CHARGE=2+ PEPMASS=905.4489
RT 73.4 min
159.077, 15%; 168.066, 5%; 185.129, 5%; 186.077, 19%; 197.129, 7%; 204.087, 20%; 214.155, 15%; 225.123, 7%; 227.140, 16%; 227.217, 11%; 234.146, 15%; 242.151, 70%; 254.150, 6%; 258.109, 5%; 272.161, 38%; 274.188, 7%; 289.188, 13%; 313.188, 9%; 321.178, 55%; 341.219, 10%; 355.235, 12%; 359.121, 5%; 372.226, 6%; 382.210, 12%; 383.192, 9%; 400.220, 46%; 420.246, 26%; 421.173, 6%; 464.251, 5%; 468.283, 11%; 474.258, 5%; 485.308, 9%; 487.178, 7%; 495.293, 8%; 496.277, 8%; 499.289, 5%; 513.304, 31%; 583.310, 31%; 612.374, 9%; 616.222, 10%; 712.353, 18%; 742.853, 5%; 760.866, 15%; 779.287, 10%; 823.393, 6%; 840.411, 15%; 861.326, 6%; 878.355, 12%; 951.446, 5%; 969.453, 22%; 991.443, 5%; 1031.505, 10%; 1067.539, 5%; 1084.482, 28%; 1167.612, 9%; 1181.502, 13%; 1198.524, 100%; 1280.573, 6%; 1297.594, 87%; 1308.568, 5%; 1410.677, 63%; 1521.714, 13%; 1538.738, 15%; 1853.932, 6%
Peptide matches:
* SAIQLVNDEQEYVSSK	firm
Mods: none; Elemental formula: C77H124N20O30; From protein: Extended synaptotagmin-1 isoform X1 (esyt1b, A0A8N7T8M6); Position in protein: 90-105; Protein's organism: Danio rerio; Observed mass: 1808.883 Da; Stretches of unproven order: S1-A2, S15-K16
Marked peaks:
  1198.524 y10
  1297.594 y11
  242.151 internal IQ
  1410.677 y12
  321.178 y3
  400.220 b4
  272.161 b3
  513.304 b5
  583.310 y5
  1084.482 y9
  420.246 y4
  969.453 y8
  712.353 y6
  840.411 y7
  760.866 y13-H2O^2
  159.077 b2
  1538.738 y13
  214.155 internal IQ-CO
  234.146 y2
  1181.502 y10-NH3
  1521.714 y13-NH3
  355.235 internal IQL
  382.210 b4-H2O
  341.219 internal QLV
  485.308 a5
  383.192 b4-NH3
  612.374 b6
  313.188 internal AIQ
  496.277 b5-NH3
  495.293 b5-H2O
  487.178 internal NDEQ
  421.173 internal QEY
  1280.573 y11-NH3
  254.150 b3-H2O
  372.226 a4
  823.393 y7-NH3
  258.109 internal EQ
  951.446 y8-H2O
  359.121 internal NDE
  185.129 internal AI

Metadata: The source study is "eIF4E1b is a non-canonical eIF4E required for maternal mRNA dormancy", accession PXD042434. The analysed material came from Danio rerio. Proteolytic enzyme: trypsin. Fragmentation | HCD.